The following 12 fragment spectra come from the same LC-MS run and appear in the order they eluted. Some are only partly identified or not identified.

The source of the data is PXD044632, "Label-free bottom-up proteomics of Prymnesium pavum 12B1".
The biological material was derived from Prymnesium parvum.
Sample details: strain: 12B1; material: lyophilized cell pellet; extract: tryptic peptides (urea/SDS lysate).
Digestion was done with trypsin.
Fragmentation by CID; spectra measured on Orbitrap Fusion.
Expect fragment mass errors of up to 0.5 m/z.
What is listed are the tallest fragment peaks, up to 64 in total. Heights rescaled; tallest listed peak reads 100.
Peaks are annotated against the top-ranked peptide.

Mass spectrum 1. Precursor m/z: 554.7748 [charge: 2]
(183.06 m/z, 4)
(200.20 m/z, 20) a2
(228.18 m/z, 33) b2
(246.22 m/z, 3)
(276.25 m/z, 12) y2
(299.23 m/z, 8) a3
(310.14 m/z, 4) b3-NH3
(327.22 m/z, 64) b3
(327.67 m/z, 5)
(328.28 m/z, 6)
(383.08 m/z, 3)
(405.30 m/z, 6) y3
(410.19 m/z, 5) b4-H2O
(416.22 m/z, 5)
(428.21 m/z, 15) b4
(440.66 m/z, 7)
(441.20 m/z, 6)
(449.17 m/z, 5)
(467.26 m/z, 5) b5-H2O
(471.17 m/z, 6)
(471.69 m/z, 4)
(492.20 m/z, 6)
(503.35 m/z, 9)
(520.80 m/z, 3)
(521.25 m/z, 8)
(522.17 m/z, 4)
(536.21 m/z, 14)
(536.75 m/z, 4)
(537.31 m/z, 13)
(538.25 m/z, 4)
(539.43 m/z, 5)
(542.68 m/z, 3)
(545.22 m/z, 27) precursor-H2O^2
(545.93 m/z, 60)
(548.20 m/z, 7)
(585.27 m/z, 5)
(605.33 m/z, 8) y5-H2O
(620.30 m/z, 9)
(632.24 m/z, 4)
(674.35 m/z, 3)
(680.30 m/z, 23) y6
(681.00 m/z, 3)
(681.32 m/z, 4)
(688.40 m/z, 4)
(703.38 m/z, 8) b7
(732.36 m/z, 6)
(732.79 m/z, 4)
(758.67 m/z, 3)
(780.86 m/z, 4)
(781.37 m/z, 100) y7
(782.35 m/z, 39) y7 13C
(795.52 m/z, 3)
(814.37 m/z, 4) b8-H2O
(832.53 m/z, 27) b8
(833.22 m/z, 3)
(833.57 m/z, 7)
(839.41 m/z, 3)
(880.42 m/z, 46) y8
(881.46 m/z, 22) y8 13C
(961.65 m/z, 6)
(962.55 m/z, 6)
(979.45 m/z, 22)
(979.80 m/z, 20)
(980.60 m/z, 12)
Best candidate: NLVTGAM[Oxidation]ETR with an M+1 precursor (almost certain, 99%)
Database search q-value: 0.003

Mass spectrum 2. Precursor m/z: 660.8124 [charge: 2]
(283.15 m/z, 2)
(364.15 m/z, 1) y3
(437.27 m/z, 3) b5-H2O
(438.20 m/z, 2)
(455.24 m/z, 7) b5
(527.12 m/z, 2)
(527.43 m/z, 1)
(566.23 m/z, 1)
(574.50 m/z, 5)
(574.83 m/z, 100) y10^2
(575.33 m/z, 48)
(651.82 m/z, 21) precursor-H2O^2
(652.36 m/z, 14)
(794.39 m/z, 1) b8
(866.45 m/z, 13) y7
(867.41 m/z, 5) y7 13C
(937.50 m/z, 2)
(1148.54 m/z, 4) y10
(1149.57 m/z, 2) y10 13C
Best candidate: ATPNAPEIYC[Carbamidomethyl]GK (highly likely, 90%)
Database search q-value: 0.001

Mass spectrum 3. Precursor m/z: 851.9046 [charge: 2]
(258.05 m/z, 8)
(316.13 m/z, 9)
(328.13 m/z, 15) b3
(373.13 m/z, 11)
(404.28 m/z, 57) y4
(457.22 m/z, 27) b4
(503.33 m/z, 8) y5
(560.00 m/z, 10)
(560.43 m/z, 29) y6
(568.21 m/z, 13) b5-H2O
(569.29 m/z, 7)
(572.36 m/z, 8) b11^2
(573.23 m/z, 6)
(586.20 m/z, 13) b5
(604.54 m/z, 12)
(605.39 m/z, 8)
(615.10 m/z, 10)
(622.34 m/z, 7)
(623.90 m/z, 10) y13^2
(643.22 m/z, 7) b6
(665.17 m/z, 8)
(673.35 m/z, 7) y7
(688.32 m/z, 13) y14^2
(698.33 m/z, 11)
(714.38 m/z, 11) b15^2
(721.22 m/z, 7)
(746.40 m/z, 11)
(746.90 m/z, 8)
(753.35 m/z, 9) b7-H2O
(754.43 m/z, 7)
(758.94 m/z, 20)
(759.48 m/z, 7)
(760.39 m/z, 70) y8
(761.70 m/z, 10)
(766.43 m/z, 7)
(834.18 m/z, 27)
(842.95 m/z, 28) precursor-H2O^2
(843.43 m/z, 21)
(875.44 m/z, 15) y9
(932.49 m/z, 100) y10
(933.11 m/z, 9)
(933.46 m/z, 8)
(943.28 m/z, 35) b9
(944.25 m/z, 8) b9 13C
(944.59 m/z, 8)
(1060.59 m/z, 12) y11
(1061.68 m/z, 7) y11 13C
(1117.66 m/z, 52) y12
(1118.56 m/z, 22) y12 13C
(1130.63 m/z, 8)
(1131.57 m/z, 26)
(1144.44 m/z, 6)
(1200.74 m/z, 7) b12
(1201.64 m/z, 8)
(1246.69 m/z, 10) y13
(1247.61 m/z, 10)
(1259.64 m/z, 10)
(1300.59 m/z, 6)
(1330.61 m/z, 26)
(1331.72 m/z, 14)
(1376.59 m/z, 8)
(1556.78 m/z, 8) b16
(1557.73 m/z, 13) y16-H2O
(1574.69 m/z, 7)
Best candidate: [Formyl]-VAEEEGKGDSLGVGAEK (highly likely, 85%)
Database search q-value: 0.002

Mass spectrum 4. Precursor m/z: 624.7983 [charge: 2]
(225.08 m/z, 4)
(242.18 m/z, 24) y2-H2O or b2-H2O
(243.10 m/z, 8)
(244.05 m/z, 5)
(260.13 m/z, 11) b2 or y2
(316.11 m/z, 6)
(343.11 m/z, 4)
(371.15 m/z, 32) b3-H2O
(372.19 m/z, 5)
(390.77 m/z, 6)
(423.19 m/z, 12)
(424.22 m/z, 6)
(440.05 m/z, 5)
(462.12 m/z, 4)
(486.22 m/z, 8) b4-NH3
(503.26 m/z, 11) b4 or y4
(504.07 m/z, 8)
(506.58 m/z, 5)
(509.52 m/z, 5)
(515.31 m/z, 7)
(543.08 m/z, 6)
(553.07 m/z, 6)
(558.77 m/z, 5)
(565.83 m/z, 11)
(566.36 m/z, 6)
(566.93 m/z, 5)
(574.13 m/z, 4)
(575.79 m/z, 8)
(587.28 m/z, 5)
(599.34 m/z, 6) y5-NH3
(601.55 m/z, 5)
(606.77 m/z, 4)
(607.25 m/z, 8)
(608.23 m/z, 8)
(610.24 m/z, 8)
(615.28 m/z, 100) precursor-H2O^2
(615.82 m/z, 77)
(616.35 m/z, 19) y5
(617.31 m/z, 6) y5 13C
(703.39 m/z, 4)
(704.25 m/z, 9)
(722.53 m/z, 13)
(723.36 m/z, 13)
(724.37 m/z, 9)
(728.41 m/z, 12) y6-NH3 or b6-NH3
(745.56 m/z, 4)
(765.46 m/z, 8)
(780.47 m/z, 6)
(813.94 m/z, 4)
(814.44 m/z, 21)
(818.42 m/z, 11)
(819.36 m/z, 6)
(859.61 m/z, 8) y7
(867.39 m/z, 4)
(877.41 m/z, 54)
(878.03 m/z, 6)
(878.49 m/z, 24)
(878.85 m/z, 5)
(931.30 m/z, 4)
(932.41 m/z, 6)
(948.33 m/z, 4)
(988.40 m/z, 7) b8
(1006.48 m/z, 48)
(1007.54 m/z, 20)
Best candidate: QMENELNELK with an M+1 precursor (almost certain, 99%)
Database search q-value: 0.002

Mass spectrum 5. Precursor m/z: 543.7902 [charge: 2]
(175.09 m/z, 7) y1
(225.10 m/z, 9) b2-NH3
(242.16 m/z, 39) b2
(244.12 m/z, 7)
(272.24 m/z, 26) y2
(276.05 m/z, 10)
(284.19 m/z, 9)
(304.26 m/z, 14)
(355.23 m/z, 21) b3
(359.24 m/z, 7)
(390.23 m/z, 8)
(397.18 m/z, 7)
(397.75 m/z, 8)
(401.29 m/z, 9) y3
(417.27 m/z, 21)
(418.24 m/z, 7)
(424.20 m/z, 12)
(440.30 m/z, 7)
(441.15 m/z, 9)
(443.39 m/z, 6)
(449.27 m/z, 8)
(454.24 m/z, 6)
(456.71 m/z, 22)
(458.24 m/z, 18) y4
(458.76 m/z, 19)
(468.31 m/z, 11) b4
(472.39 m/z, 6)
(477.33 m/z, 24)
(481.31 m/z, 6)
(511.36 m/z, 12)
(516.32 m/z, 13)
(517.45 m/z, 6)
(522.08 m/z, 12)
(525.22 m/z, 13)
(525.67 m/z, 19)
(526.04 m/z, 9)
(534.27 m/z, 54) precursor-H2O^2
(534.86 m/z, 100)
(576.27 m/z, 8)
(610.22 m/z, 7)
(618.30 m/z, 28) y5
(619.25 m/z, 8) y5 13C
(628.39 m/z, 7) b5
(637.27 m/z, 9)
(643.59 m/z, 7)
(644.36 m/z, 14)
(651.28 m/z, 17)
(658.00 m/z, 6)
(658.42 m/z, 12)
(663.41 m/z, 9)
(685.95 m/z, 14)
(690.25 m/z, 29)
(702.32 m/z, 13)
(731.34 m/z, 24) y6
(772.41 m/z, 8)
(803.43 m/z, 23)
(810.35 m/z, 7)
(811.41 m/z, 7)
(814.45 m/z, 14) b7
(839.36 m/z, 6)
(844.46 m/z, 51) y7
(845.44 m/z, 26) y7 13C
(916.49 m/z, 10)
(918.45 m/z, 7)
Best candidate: LQLLC[Carbamidomethyl]GEPR with an M+1 precursor (almost certain, 99%)
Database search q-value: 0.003

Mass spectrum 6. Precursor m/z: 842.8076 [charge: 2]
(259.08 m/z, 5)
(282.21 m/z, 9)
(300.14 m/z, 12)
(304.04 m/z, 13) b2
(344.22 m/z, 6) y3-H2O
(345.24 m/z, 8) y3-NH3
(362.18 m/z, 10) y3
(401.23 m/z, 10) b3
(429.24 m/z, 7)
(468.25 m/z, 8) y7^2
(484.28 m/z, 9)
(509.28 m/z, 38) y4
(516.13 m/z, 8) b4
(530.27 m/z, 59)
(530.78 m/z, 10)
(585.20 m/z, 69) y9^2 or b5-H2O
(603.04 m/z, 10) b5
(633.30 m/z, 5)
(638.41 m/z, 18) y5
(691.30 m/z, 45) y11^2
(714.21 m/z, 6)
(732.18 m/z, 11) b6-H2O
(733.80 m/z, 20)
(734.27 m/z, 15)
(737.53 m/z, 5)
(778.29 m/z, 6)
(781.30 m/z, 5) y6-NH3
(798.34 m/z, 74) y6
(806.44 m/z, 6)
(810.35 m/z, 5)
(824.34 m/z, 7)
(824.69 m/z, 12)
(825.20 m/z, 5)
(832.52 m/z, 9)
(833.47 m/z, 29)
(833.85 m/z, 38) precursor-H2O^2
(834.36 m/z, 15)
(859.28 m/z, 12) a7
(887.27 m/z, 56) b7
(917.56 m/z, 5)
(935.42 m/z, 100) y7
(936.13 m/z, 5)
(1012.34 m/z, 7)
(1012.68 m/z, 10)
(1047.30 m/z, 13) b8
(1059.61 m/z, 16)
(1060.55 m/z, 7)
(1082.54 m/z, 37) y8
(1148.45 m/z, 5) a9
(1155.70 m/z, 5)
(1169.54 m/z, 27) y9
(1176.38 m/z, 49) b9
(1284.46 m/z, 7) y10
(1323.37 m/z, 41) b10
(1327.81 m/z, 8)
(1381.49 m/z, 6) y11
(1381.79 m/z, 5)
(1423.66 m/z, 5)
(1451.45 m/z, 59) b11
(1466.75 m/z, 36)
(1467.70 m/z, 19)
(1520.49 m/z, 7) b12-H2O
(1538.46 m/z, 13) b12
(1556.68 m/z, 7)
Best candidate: C[Pyro-carbamidomethyl]C[Carbamidomethyl]PDSFHC[Carbamidomethyl]EFQSK (highly likely, 90%)
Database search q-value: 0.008

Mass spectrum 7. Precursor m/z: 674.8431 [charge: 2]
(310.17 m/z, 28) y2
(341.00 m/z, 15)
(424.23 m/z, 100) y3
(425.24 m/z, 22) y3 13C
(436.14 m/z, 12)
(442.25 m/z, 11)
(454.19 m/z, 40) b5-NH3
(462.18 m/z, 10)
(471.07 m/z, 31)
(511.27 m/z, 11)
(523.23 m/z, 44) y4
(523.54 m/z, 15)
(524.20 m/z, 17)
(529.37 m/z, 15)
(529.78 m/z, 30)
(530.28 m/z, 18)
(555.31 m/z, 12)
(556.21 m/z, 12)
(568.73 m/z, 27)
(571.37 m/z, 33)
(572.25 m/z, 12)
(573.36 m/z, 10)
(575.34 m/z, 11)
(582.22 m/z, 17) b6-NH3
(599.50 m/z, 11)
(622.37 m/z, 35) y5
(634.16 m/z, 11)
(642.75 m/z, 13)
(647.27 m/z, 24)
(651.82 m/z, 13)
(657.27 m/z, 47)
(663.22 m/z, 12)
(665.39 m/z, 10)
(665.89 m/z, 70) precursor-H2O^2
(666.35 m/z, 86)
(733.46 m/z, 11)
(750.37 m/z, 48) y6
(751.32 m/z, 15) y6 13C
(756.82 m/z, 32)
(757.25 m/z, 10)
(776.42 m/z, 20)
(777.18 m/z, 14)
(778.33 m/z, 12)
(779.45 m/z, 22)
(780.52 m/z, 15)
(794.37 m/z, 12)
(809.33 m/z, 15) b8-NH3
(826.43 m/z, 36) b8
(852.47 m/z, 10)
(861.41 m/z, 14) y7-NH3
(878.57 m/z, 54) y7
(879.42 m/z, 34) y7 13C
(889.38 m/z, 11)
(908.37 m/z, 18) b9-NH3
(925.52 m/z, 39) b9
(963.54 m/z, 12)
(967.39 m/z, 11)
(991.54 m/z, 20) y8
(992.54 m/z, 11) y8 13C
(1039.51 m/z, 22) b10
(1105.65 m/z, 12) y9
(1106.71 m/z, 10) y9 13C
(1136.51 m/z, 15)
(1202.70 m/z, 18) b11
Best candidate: N[Deamidated]GANLQQVVNYK (highly likely, 85%) or NGAN[Deamidated]LQQVVNYK (less likely, 5%)
Positional isomers that this scan does not fully resolve.
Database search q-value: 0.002

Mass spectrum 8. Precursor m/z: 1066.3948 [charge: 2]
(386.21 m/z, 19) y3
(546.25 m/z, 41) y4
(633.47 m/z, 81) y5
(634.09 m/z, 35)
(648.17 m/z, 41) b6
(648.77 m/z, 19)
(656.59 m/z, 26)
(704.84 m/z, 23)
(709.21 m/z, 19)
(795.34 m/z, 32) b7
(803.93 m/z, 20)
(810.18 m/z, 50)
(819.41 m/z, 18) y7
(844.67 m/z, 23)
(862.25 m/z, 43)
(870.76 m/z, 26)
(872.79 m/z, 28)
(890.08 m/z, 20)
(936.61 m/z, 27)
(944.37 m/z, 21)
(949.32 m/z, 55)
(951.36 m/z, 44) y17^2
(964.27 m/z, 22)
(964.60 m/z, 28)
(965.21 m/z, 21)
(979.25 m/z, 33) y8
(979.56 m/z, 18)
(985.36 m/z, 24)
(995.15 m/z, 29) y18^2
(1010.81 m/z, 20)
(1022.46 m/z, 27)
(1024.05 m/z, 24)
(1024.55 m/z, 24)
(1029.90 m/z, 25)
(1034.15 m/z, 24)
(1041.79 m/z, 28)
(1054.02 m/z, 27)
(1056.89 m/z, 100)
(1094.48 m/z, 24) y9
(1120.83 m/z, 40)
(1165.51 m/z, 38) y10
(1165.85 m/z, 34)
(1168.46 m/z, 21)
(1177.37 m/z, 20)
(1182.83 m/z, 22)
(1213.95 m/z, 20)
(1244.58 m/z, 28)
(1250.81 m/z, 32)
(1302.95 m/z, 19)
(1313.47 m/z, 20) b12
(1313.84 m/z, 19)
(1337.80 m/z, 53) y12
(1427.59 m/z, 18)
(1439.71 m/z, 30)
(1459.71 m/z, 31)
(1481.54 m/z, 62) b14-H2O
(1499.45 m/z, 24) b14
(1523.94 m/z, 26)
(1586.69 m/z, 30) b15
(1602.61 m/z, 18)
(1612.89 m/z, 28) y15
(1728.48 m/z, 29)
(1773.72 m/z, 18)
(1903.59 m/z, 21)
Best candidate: C[Pyro-carbamidomethyl]SC[Carbamidomethyl]EAGFTAADC[Carbamidomethyl]SVSC[Carbamidomethyl]PNR (highly likely, 90%)
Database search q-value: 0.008

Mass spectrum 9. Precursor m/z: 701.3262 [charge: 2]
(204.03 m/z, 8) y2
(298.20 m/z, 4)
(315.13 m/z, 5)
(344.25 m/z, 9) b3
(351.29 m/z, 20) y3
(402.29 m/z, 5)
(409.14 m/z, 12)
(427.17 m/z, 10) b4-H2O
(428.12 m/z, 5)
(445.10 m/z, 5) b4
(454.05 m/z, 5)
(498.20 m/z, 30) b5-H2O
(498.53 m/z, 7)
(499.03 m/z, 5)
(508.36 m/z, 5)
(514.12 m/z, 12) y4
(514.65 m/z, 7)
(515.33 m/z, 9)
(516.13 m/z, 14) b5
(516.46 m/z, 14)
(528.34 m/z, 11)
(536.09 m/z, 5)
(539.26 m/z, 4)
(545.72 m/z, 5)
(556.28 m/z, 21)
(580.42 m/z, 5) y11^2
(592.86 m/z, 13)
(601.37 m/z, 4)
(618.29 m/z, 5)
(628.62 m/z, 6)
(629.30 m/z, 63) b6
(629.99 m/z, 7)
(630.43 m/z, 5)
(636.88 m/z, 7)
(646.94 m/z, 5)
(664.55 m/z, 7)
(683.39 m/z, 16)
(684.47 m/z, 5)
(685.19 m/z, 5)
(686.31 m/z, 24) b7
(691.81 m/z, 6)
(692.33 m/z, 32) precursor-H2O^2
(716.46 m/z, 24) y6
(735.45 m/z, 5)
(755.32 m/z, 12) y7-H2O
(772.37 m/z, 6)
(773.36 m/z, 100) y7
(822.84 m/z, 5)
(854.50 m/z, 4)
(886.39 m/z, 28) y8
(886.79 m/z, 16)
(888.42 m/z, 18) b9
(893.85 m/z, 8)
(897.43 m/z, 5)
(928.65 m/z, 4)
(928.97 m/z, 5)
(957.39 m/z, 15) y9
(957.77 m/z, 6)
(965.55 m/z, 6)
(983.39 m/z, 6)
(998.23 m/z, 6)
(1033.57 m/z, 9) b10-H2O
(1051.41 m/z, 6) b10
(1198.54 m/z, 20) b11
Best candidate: [Formyl]-VDTTAIGDSYFGK (highly likely, 90%)
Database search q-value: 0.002

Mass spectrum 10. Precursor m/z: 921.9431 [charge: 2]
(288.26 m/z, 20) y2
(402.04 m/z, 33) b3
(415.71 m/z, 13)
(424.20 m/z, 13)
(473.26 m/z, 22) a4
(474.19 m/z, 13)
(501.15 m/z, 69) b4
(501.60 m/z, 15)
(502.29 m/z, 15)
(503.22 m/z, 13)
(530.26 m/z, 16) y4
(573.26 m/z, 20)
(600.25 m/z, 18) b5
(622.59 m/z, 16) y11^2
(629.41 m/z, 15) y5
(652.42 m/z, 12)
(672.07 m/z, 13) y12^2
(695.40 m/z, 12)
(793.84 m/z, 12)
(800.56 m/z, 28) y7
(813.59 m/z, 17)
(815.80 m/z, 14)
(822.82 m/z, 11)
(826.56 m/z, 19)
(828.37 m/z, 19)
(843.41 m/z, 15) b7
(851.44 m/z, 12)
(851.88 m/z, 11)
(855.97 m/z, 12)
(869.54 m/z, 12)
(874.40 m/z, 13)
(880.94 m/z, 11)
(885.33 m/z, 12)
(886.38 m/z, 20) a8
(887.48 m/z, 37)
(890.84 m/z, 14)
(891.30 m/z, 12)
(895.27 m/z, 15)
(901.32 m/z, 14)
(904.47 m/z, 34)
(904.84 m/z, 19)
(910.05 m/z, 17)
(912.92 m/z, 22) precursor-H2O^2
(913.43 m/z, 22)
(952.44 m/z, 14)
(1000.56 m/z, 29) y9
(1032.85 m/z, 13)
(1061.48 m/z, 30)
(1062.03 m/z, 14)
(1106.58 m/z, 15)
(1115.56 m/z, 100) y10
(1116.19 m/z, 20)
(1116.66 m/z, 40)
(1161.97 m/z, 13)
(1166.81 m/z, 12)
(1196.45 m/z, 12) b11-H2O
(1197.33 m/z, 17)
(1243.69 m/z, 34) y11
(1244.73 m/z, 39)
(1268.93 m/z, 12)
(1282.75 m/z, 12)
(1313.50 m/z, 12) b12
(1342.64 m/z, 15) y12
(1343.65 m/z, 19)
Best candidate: C[Pyro-carbamidomethyl]EEVVKDAEGNVIELR (more likely than not, 70%)

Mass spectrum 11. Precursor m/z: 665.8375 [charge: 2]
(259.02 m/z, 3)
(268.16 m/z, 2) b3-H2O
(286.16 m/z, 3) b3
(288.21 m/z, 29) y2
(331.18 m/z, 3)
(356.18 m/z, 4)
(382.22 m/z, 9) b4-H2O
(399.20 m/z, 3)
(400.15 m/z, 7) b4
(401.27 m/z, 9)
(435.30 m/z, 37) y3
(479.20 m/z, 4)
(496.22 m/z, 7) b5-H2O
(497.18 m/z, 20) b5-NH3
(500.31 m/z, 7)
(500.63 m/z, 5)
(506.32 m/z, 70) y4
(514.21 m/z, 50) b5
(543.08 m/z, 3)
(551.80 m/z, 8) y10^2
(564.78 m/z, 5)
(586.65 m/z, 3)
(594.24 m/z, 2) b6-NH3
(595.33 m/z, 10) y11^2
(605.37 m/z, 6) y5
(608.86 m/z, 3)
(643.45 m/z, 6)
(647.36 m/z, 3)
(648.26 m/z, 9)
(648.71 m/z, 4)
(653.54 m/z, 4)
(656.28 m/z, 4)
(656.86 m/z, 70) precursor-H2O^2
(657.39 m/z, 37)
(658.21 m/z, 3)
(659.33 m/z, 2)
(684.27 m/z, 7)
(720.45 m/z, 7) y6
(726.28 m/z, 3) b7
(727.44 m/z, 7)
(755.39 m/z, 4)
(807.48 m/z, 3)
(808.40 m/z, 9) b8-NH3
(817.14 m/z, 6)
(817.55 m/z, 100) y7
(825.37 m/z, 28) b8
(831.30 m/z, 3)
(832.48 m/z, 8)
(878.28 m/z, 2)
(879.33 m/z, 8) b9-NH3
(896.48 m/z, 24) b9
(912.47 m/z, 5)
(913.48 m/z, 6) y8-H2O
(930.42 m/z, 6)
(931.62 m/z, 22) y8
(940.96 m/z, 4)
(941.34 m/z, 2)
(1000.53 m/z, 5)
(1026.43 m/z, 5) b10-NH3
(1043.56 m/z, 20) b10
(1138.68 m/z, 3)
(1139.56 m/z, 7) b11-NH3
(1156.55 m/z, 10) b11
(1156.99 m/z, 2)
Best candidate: [Formyl]-ISGNNPDVAFLR (more likely than not, 80%)

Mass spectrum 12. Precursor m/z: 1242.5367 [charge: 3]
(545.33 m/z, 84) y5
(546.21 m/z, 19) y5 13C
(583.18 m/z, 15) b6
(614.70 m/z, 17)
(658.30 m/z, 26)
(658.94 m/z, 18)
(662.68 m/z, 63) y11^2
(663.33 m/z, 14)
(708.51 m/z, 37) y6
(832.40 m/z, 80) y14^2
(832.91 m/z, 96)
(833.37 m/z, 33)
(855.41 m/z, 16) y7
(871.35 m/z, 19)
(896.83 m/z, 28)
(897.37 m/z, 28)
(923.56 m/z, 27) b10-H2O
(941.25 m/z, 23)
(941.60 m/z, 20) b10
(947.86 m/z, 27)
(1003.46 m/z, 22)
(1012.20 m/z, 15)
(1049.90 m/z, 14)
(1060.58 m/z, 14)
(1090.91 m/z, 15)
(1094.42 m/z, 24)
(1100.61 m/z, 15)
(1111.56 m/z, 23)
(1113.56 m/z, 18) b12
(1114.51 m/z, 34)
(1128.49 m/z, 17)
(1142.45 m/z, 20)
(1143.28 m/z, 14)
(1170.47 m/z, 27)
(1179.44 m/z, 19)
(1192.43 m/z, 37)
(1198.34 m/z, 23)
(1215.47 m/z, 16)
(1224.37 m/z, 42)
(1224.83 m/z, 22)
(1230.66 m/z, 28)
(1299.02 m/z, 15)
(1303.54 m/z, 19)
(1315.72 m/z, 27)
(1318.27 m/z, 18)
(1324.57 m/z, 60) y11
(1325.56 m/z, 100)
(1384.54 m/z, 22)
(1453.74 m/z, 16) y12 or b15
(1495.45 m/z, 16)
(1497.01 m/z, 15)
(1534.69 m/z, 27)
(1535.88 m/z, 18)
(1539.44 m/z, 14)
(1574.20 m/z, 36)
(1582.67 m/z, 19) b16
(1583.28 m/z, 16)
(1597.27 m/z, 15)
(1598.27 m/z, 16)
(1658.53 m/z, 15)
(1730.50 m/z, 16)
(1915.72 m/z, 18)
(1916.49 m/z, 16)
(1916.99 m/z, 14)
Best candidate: DVTAPVADTAGDEPNESDM[Oxidation]EPLEPQDEFYPSGER with an M+2 precursor (highly likely, 85%)
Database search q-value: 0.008